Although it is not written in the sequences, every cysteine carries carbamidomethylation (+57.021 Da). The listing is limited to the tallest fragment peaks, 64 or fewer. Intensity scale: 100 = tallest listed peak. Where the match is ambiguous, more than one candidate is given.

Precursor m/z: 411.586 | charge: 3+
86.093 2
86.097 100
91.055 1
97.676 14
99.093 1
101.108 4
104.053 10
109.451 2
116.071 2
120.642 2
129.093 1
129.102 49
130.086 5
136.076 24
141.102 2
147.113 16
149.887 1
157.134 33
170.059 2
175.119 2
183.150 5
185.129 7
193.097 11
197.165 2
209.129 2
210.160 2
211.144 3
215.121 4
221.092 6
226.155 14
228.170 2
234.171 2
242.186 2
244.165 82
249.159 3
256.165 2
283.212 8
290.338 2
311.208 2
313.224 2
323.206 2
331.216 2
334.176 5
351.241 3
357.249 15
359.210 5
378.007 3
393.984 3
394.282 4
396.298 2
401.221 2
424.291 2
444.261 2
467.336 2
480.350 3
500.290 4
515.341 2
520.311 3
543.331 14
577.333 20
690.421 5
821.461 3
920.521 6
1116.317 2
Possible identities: {"AIKVMLGYLPK": "99%"}
Modifications: none
Backbone bonds with an ion: 9 of 10
From protein: Uncharacterized protein (LtaPh_1912651, A0A640KEC3)
Taxon: Leishmania tarentolae
Precursor neutral mass: 1231.736 Da
Order not fixed by the main ion series: A1-I2
What each peak is: immonium L/I at 86.097, immonium K at 101.108, immonium M at 104.053, y1-H2O at 129.102, y1-NH3 at 130.086, immonium Y at 136.076, y1 at 147.113, a2 at 157.134, internal-LP-CO at 183.150, b2 at 185.129, internal-GY-CO at 193.097, internal-LP at 211.144, internal-GY at 221.092, y2-H2O at 226.155, internal-KV at 228.170, internal-IK at 242.186, y2 at 244.165, b3 at 313.224, internal-LGY at 334.176, y3 at 357.249, internal-KVM at 359.210, b4-H2O at 394.282, internal-VMLG at 401.221, a5 at 515.341, y4 at 520.311, b5 at 543.331, y5 at 577.333, y6 at 690.421, y7 at 821.461, y8 at 920.521

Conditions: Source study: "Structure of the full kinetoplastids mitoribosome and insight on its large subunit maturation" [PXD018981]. Species listed for the study: Leishmania tarentolae and Trypanosoma cruzi cruzi. Digestion protease: trypsin. Recorded with HCD fragmentation (instrument: Q Exactive).